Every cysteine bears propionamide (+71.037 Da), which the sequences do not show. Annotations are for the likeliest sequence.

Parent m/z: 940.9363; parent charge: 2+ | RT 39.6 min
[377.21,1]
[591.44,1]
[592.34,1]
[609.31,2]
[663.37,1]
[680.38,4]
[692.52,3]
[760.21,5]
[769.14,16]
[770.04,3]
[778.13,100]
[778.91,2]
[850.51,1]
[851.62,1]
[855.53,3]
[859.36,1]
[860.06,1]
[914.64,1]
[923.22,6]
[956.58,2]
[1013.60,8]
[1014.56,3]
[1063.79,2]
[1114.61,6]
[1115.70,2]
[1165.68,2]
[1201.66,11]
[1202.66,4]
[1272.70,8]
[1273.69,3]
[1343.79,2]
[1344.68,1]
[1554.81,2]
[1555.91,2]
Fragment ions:
* 377.21 = y(3)
* 692.52 = y(6)
* 855.53 = y(7)
* 956.58 = y(8)
* 1013.60 = y(9)
* 1114.61 = y(10)
* 1201.66 = y(11)
* 1343.79 = y(13)
* 1554.81 = y(15)
* 778.13 = y(15)++
* 609.31 = b(5)
* 680.38 = b(6)
* 769.14 = y(15)-H2O++
* 663.37 = b(6)-NH3
* 850.51 = b(8)-H2O
* 1014.56 = y(9) M+1
* 1115.70 = y(10) M+1
* 1202.66 = y(11) M+1
* 1344.68 = y(13) M+1
* 1555.91 = y(15) M+1
First choice: YYPNAASTGTYTTLSDR - confident, 99%
PTMs: none
Molecular formula: C82H121N21O30
Theoretical neutral mass: 1879.8588 Da
Share of listed intensity explained: 83%
Bond coverage: 10 of 16
Precursor neutral mass: 1879.858 Da
Residues whose order the peaks leave open: P3-N4, T12-L14, S15-R17

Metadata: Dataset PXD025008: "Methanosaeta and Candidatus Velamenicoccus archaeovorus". Differential ultracentrifugation (10 000 S and 100 S), protein extraction, SDS-PAGE with 10 slices per lane, in-gel trypsin digestion, C18 ZipTip cleanup, Easy-nLC II nano-HPLC with LTQ Orbitrap Velos MS/MS. The enzyme used for digestion was trypsin. Spectra were acquired by CID fragmentation; the instrument was LTQ Orbitrap Velos. Expect fragment mass errors of up to 0.5 m/z.